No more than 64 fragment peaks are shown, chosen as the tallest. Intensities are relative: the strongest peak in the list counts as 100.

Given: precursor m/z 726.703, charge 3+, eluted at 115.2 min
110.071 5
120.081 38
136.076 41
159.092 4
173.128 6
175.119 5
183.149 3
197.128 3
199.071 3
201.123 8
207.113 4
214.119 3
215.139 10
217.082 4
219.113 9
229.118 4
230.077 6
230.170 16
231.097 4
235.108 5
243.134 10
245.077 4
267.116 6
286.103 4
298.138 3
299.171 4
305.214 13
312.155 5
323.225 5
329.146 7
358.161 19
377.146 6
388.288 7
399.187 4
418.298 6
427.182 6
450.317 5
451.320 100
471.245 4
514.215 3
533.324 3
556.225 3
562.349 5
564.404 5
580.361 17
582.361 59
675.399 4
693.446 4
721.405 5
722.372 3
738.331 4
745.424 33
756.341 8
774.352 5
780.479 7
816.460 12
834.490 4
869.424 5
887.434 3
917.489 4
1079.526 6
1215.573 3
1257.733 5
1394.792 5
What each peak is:
* 451.32 = y1 +K[TMTpro]
* 582.36 = y2 +M
* 745.42 = y3 +Y
* 816.46 = y4 +A
* 243.13 = b2 +LE
* 358.16 = b3 +D
* 471.25 = b4 +L
* 774.35 = b7 +SES
* 887.43 = b8 +I
* 1215.57 = b11 +VND
* 756.34 = b7-H2O
* 869.42 = b8-H2O
* 215.14 = a2
* 173.13 = int. LS-CO
* 199.07 = int. SE-H2O
* 201.12 = int. LS
* 207.11 = int. AY-CO
* 214.12 = int. VN
* 217.08 = int. SE
* 219.11 = int. FA
* 229.12 = int. DL
* 230.08 = int. ND
* 235.11 = int. AY
* 245.08 = int. ED
* 329.15 = int. VND
* 377.15 = int. NDF
* 120.08 = imm(F)
* 136.08 = imm(Y)
* 305.21 = whole tag
Proposed peptide: LEDLSESIVNDFAYMK[TMTpro] [99%]
PTMs: a TMTpro tag on K16; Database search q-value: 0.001; Order taken from the database: L1-E2, S5-S7, V9-D11

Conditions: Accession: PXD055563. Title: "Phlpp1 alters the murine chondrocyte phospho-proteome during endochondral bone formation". Taxonomy: Mus musculus. The protease used was trypsin. Instrument = Orbitrap Fusion Lumos.